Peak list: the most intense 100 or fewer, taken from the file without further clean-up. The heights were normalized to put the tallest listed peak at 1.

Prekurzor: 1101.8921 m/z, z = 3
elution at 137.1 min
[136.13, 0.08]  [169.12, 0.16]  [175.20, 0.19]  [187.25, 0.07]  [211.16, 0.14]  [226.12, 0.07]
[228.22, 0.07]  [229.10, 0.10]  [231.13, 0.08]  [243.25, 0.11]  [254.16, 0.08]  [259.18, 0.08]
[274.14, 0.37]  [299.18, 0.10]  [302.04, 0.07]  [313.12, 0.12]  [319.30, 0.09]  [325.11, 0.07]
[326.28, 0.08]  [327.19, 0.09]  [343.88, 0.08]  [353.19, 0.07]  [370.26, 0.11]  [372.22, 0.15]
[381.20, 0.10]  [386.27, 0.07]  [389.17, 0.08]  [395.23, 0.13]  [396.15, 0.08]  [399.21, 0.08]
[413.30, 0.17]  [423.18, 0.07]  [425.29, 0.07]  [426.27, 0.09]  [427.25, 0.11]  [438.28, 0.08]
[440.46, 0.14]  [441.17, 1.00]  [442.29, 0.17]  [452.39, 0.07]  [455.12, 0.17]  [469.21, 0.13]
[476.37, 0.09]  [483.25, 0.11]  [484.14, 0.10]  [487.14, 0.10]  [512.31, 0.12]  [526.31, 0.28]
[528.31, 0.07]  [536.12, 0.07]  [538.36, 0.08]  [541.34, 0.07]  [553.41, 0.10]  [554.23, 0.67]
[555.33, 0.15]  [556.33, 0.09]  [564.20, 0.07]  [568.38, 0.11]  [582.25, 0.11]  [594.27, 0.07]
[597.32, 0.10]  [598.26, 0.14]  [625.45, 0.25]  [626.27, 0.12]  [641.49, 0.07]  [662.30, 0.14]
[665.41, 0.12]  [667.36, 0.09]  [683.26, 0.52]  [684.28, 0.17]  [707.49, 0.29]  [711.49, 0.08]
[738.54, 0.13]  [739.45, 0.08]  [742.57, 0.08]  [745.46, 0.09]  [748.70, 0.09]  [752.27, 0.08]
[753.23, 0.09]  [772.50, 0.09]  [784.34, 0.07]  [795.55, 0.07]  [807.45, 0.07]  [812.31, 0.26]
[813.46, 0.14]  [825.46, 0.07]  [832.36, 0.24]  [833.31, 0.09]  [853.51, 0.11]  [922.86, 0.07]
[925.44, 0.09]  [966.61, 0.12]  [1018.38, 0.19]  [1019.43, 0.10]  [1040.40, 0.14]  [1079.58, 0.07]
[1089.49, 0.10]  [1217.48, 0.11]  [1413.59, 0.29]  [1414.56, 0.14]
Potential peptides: {"[-17.0265]-QVDDLEELDIGIQAIAAIPVGAAGEGIGESDVR": "50%", "[-17.0265]-QVDDLEELDIGIQALAAIPVGAAGEGIGESDVR": "50%"}
The sequence fits with Ile and with Leu.
What each peak is for the leading candidate: 175.20 -> y1 | 211.16 -> b2 | 274.14 -> y2 | 389.17 -> y3 | 423.18 -> b4-18 | 441.17 -> b4 | 442.29 -> b4 13C | 476.37 -> y4 | 536.12 -> b5-18 | 554.23 -> b5 | 555.33 -> b5 13C | 662.30 -> y6 | 683.26 -> b6 | 684.28 -> b6 13C | 707.49 -> y15^2+ | 784.34 -> a7 | 812.31 -> b7 | 813.46 -> b7 13C | 832.36 -> y8 | 833.31 -> y8 13C | 925.44 -> b8 | 1018.38 -> y10 | 1019.43 -> y10 13C | 1040.40 -> b9 | 1089.49 -> y11 | 1217.48 -> y13 | 1413.59 -> y15 | 1414.56 -> y15 13C

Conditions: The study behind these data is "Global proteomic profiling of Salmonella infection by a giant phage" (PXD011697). Sample: Salmonella phage SPN3US. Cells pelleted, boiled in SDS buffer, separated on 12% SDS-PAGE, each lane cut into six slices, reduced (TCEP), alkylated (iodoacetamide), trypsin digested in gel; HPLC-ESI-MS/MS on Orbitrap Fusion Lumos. Recorded for this sample: material: cells; medium: M9CA medium with glucose. Enzyme: trypsin. Instrument used: Orbitrap Fusion Lumos. Low-resolution MS/MS; allow 0.5 m/z on fragment masses.